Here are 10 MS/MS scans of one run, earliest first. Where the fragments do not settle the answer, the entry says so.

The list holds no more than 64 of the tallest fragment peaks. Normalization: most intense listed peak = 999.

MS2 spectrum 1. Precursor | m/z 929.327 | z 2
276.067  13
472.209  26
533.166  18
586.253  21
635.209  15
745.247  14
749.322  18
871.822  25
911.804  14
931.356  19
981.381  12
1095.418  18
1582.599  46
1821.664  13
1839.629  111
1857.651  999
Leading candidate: DC[Carbamidomethyl]EQTEDAC[Carbamidomethyl]YNC[Carbamidomethyl]HR (0.90)
Ion assignments:
276.07,b2
472.21,y3
533.17,b4
586.25,y4
745.25,b6-H2O
749.32,y5
871.82,y13²⁺
1095.42,y8
1582.60,y12

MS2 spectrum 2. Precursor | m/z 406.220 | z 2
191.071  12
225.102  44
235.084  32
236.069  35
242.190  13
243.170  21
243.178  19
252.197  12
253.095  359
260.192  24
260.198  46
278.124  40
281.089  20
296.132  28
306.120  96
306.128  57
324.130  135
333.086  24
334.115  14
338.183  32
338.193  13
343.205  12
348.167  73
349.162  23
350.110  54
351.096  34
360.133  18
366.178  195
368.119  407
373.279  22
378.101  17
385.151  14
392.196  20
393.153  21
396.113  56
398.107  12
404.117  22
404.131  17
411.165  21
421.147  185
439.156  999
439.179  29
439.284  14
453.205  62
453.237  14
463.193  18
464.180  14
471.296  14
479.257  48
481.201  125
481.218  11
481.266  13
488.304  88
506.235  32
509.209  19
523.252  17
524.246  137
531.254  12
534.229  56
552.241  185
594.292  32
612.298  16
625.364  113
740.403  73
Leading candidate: ADHDLLK (0.98)
Ion assignments:
243.17,y2-NH3
253.10,int(DH)
260.20,y2
296.13,a3
306.12,b3-H2O
324.13,b3
366.18,int(HDL)
368.12,int(DHD)
373.28,y3
421.15,b4-H2O
439.16,b4
481.20,int(DHDL)
488.30,y4
524.25,a5
534.23,b5-H2O
552.24,b5
625.36,y5
740.40,y6

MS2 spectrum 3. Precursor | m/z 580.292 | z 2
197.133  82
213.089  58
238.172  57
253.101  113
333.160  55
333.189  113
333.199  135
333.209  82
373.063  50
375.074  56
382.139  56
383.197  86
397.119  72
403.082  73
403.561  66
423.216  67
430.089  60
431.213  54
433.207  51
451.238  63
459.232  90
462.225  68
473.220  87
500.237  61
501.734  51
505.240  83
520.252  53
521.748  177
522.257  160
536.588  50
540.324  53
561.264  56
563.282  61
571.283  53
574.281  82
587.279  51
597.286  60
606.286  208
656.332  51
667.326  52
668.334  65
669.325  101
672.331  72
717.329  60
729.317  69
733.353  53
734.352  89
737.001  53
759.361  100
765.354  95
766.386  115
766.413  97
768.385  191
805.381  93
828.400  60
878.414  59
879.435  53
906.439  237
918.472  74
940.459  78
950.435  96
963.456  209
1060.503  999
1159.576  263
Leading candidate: VPGTAQTGDWK (0.99)
Ion assignments:
333.19,y2
473.22,y9-H2O²⁺
505.24,y4
521.75,y10-H2O²⁺
571.28,parent-H2O²⁺
606.29,y5
717.33,y6-NH3
734.35,y6
805.38,y7
906.44,y8
963.46,y9
1060.50,y10
1159.58,parent

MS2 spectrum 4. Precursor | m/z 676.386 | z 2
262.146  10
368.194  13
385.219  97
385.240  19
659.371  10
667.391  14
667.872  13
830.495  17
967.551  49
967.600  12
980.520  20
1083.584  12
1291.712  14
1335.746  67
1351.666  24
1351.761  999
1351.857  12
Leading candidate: RLDHGMIVGVVR (0.60)
Ion assignments:
368.19,b3-NH3
385.22,b3
667.39,parent-H2O²⁺
667.87,parent-NH3²⁺
830.50,y8
967.55,y9
1351.76,parent

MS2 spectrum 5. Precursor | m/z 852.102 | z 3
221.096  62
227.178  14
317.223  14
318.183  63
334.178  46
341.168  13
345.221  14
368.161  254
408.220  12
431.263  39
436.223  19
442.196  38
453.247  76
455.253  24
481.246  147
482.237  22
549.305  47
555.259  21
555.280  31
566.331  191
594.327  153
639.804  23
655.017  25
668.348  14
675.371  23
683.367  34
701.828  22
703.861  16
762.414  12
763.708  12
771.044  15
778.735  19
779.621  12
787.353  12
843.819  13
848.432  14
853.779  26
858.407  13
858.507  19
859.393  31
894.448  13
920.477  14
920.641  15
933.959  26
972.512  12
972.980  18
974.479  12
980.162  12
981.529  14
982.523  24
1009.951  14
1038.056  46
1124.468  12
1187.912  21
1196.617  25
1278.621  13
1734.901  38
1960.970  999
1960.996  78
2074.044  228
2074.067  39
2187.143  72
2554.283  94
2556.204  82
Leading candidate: YGFLLPESQIKPTC[Carbamidomethyl]EETMLAVK (0.90)
Ion assignments:
221.10,b2
317.22,y3
318.18,int(GFL)
368.16,b3
442.20,int(PESQ)
481.25,b4
555.28,int(PESQI)
566.33,a5
594.33,b5
639.80,y11²⁺
703.86,y12²⁺
920.48,y8
1278.62,y11
1734.90,y15
1960.97,y17
2074.07,y18
2187.14,y19

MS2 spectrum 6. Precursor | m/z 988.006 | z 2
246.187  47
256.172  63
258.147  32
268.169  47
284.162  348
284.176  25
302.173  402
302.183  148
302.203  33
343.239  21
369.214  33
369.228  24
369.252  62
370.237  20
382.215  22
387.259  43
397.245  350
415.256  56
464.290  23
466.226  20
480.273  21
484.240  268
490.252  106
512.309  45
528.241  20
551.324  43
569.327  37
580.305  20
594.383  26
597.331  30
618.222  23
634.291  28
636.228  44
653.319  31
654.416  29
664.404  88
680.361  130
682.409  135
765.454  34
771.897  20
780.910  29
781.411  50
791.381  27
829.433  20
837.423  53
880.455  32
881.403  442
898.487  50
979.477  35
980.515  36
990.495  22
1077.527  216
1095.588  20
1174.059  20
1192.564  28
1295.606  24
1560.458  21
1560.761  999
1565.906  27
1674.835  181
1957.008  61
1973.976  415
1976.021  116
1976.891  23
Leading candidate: SLTLPGLSEPVPMYEDVK (0.99)
Ion assignments:
258.15,int(GLS)
284.16,b3-H2O
302.17,b3
369.21,int(TLPG)
387.26,a4
397.25,b4-H2O
415.26,b4
484.24,int(PGLSE)
490.25,y4
512.31,b5
551.32,b6-H2O
569.33,b6
653.32,y5
654.42,a7
664.40,b7-H2O
682.41,b7
837.42,y15²⁺
881.40,y7
898.49,b9
979.48,parent-NH3²⁺
1077.53,y9
1560.76,y14

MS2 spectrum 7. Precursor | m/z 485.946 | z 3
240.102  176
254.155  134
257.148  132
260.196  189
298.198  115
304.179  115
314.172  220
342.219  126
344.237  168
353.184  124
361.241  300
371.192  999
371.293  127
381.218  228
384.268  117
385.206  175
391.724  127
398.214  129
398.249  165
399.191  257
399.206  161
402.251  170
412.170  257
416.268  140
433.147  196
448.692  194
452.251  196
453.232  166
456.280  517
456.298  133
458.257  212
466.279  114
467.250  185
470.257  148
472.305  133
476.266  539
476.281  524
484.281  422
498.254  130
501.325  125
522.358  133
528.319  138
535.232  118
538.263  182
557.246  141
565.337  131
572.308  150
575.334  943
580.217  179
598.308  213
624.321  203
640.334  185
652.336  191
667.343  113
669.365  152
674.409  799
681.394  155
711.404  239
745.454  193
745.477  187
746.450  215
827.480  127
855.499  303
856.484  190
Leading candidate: IQELVQAVVDTLK (0.99)
Ion assignments:
260.20,y2
314.17,int(VVD)
353.18,b3-H2O
361.24,y3
371.19,b3
385.21,int(AVVD)
456.28,a4
458.26,y4-H2O
467.25,b4-NH3
470.26,int(QELV)
476.27,y4
484.28,b4
565.34,b5-H2O
575.33,y5
674.41,y6
711.40,b6
745.45,y7
855.50,y8-H2O
856.48,y8-NH3

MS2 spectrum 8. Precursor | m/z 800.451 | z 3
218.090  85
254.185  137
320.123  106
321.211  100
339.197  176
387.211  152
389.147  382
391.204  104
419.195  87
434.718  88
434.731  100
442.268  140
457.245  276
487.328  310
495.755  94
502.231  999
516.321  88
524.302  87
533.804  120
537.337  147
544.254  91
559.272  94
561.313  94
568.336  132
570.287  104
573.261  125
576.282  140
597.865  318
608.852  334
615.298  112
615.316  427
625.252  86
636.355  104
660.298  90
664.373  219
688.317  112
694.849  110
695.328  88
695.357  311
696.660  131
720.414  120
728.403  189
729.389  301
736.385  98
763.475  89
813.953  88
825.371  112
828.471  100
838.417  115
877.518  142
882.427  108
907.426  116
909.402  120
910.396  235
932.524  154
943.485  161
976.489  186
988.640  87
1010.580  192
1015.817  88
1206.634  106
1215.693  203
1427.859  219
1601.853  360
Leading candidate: IIC[Carbamidomethyl]DIIASGIQPLQNLYVLQK (0.90)
Ion assignments:
387.21,b3
389.15,int(IC[Carbamidomethyl]D)
487.33,y4
502.23,b4
615.32,b5
720.41,y12-NH3²⁺
728.40,b6
729.39,int(PLQNLY)
763.48,y6
877.52,y7
943.49,b9
1215.69,y10

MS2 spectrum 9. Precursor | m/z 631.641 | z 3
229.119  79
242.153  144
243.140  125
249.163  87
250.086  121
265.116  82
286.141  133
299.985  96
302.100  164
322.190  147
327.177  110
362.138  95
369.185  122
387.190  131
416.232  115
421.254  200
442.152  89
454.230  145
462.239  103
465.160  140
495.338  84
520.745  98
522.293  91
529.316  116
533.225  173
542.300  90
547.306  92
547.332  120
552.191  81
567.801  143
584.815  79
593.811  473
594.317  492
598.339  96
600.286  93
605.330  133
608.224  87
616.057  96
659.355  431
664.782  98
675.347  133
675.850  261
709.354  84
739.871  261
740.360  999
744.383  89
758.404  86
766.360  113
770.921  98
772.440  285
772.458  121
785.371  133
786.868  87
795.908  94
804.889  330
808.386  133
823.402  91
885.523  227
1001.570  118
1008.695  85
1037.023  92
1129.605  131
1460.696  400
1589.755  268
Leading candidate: GDLEEYGEDLLHTVFR (0.99)
Ion assignments:
286.14,b3
322.19,y2
421.25,y3
465.16,int(YGED)
522.29,y4
584.82,y10-H2O²⁺
593.81,y10²⁺
594.32,y10²⁺+i
659.36,y5
675.35,y11²⁺
739.87,y12²⁺
772.44,y6
885.52,y7
1129.61,y9
1460.70,y12-H2O
1589.76,y13-H2O

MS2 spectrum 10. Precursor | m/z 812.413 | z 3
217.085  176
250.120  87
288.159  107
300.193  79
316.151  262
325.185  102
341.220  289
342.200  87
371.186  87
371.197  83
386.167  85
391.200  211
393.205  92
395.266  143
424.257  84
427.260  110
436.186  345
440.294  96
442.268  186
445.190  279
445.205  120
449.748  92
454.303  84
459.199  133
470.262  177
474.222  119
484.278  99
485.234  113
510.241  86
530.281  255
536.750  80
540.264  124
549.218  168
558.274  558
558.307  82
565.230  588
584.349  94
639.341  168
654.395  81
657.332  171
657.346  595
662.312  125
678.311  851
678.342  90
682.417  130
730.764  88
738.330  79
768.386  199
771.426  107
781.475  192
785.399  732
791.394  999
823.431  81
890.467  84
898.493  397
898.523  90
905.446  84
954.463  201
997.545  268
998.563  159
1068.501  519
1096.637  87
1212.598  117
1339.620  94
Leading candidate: SEVELVQLVVDGVNYLIEC[Carbamidomethyl]EK (0.99)
Ion assignments:
217.09,b2
288.16,a3
316.15,b3
341.22,int(LVQ)
342.20,int(VEL)
386.17,int(DGVN)
391.20,int(NYL)
436.19,y3
445.19,b4
454.30,int(LVQL)
470.26,int(ELVQ)
530.28,a5
540.26,b5-H2O
558.27,b5
565.23,y4
639.34,b6-H2O
657.35,b6
678.31,y5
768.39,b7-NH3
785.40,b7
791.39,y6
898.49,b8
954.46,y7
997.55,b9
1068.50,y8
1096.64,b10
1339.62,y11

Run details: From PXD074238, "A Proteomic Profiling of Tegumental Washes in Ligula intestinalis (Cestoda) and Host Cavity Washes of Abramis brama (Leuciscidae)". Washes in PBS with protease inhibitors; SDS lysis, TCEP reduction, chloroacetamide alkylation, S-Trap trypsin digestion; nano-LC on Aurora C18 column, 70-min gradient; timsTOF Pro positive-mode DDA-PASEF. Recorded for this sample: extract: PBS wash with protease inhibitors. The proteins had been digested by trypsin. Instrument of acquisition: timsTOF Pro.